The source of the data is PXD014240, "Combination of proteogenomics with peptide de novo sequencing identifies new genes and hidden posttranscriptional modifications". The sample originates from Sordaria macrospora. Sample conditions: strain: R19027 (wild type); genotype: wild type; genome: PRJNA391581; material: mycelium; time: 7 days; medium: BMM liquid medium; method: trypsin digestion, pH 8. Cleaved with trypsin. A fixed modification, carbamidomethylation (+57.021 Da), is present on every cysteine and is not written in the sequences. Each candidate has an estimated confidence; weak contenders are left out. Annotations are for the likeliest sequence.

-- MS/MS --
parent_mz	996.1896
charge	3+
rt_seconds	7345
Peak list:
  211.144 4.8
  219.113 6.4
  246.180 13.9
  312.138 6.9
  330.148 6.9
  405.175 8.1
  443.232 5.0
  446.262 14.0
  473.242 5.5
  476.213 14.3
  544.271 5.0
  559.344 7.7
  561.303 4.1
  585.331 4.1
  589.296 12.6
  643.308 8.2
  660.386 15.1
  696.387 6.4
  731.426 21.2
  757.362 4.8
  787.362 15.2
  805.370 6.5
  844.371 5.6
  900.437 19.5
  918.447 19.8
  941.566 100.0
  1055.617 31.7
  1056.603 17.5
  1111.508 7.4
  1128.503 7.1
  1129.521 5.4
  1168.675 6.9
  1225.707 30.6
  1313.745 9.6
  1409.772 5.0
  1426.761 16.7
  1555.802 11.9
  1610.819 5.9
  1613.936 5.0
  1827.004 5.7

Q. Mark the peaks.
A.
* 246.180 = y(2) +VK
* 446.262 = y(4) +AE
* 559.344 = y(5) +L
* 660.386 = y(6) +T
* 731.426 = y(7) +A
* 941.566 = y(9) +PI
* 1055.617 = y(10) +N
* 1168.675 = y(11) +L
* 1225.707 = y(12) +G
* 1555.802 = y(15) +ENS
* 219.113 = b(2) +AF
* 405.175 = b(4) +AD
* 476.213 = b(5) +A
* 589.296 = b(6) +L
* 805.370 = b(8) +DT
* 918.447 = b(9) +I
* 1409.772 = y(14)-NH3
* 787.362 = b(8)-H2O
* 900.437 = b(9)-H2O
* 561.303 = a(6)
* 211.144 = internal IP
* 312.138 = internal PMT-H2O
* 330.148 = internal PMT
* 443.232 = internal TIPM
* 643.308 = internal PMTLAE

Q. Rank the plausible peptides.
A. AFADALDTIPMTLAENSGLNPIATLAEVK [near certain, 99%]

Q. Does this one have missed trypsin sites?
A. Count: 0.

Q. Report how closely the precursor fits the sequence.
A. The error is +3.4 ppm, given a calculated m/z of 996.1862.

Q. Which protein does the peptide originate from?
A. T-complex protein 1 subunit epsilon (SMACR_06155, A0A8S8ZFU0), residues 455 to 483.